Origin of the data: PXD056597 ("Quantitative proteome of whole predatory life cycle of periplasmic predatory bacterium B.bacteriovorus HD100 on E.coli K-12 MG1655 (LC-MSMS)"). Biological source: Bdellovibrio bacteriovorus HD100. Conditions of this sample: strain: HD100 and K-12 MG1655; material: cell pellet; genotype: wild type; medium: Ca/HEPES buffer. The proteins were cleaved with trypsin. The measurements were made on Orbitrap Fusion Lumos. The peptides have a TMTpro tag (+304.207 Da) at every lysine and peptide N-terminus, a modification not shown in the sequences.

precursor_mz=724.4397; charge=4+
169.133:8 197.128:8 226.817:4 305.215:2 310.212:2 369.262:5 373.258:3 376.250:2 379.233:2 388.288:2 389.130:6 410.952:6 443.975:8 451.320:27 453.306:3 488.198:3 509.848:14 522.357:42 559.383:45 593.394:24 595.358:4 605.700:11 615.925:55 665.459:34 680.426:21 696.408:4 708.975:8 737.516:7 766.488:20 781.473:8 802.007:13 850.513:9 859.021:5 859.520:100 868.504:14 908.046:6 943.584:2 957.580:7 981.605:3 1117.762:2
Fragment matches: y1 +K at 451.32, y2 +A at 522.36, y3 +A at 593.39, y4 +S at 680.43, y5 +T at 781.47, y6 +S at 868.50, b1 +K at 737.52, b1++ at 369.26, b3++ +PA at 453.31, b4++ +L at 509.85, b5 +V at 1117.76, b5++ at 559.38, b6++ +I at 615.93, b7++ +V at 665.46, b8++ +S at 708.98, b9++ +D at 766.49, b10++ +A at 802.01, b11++ +D at 859.52, b12++ +P at 908.05, b13++ +V at 957.58, b11-H2O++ at 850.51, internal-PV-CO at 169.13, internal-PV at 197.13, internal-PVI at 310.21, internal-SDAD at 389.13, tag ion at 305.22
Sequences that fit:
  KPALVIVSDADPVISTSAAK	near certain
PTMs: only the fixed ones
Theoretical neutral mass: 2893.7310 Da
Precursor error: -0.4 ppm
Matched intensity: 89%
Bond coverage: 18 of 19
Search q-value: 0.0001
Protein match: Serine aminopeptidase S33 domain-containing protein (Bd3128, Q6MIM6)
Residues: 217-236
Taxon: Bdellovibrio bacteriovorus
Measured neutral mass: 2893.730 Da
Order not fixed by the main ion series: P2-A3